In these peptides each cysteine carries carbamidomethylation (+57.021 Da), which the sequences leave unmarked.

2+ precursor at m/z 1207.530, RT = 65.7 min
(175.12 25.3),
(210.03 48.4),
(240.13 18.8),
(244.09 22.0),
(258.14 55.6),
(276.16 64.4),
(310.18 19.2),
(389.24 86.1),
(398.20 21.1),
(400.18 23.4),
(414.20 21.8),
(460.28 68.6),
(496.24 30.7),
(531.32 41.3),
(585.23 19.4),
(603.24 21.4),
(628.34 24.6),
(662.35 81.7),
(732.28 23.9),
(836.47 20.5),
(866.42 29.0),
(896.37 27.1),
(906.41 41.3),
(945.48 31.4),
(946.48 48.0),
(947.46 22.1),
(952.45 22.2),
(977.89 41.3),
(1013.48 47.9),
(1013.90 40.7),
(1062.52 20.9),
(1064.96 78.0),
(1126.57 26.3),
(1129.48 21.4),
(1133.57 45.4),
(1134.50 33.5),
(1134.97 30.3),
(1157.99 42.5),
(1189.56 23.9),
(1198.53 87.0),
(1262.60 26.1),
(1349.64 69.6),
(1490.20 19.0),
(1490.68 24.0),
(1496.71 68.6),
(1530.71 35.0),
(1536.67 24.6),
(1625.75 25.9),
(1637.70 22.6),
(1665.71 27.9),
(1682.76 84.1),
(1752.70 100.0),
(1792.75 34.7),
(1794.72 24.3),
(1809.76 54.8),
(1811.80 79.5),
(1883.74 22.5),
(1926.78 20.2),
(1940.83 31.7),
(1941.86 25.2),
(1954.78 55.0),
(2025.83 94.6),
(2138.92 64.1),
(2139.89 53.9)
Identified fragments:
276.16,y2+
389.24,y3+
460.28,y4+
531.32,y5+
662.35,y6+
906.41,y8+
1062.52,y9+
1133.57,y10+
1262.60,y11+
1349.64,y12+
1496.71,y13+
1625.75,y14+
1682.76,y15+
1811.80,y16+
1940.83,y17+
1064.96,y19++
1129.48,y20++
1157.99,y21++
603.24,b6+
732.28,b7+
1637.70,b15+
1752.70,b16+
1883.74,b17+
1954.78,b18+
977.89,b18++
2025.83,b19+
2138.92,b20+
1665.71,y15-NH3+
585.23,b6-H2O+
258.14,a3+
1926.78,a18+
1198.53,p-H2O++
244.09,int GEG
Likeliest peptide: VGEGMEEGEFSEAREDMAALEK, probability 0.99
Theoretical neutral mass: 2413.0414 Da
Intensity explained: 64%
Backbone bonds with an ion: 19 of 21
Observed mass: 2413.045 Da

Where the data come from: In terms of species, the sample is from Homo sapiens. Conditions of this sample: material: lung tissue; clinical group: lung adenocarcinoma tumor; method: nanoLC-MS/MS, Q Exactive Plus, data-dependent, label-free. Ions fragmented via HCD.